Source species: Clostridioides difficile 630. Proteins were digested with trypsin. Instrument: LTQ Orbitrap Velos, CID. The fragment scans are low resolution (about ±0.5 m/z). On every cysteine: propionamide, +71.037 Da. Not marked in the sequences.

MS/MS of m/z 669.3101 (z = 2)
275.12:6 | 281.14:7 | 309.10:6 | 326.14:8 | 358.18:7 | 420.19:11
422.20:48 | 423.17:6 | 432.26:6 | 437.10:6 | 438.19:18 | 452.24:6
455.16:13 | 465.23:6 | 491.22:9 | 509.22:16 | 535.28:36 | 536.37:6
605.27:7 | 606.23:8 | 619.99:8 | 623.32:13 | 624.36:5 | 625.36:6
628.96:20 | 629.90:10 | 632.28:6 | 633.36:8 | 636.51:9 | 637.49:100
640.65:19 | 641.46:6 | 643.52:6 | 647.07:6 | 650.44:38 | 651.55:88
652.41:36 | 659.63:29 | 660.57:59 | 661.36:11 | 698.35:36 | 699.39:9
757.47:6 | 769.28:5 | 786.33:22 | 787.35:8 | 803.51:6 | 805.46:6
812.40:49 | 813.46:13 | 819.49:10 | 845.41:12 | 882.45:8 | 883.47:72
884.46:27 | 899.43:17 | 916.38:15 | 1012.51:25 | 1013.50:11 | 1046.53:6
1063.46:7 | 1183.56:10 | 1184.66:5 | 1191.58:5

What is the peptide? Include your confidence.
{"GPGNEANYIM(ox)QK": "very high, 99%"}

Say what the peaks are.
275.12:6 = y2 | 281.14:7 = ? | 309.10:6 = b4-NH3 | 326.14:8 = b4 | 358.18:7 = ? | 420.19:11 = ?
422.20:48 = y3 | 423.17:6 = y3 iso1 | 432.26:6 = ? | 437.10:6 = b5-H2O | 438.19:18 = b5-NH3 | 452.24:6 = ?
455.16:13 = b5 | 465.23:6 = ? | 491.22:9 = ? | 509.22:16 = b6-NH3 | 535.28:36 = y4 | 536.37:6 = y4 iso1
605.27:7 = ? | 606.23:8 = ? | 619.99:8 = ? | 623.32:13 = b7-NH3 | 624.36:5 = b7-NH3 iso1 | 625.36:6 = ?
628.96:20 = ? | 629.90:10 = ? | 632.28:6 = ? | 633.36:8 = ? | 636.51:9 = ? | 637.49:100 = ?
640.65:19 = ? | 641.46:6 = ? | 643.52:6 = ? | 647.07:6 = ? | 650.44:38 = ? | 651.55:88 = ?
652.41:36 = ? | 659.63:29 = ? | 660.57:59 = p-H2O²⁺ | 661.36:11 = ? | 698.35:36 = y5 | 699.39:9 = y5 iso1
757.47:6 = ? | 769.28:5 = ? | 786.33:22 = b8-NH3 | 787.35:8 = b8-NH3 iso1 | 803.51:6 = ? | 805.46:6 = ?
812.40:49 = y6 | 813.46:13 = y6 iso1 | 819.49:10 = ? | 845.41:12 = ? | 882.45:8 = ? | 883.47:72 = y7
884.46:27 = y7 iso1 | 899.43:17 = b9-NH3 | 916.38:15 = b9 | 1012.51:25 = y8 | 1013.50:11 = y8 iso1 | 1046.53:6 = b10-NH3
1063.46:7 = b10 | 1183.56:10 = y10 | 1184.66:5 = y10 iso1 | 1191.58:5 = b11

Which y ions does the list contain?
y2, y3, y4, y5, y6, y7, y8 and y10.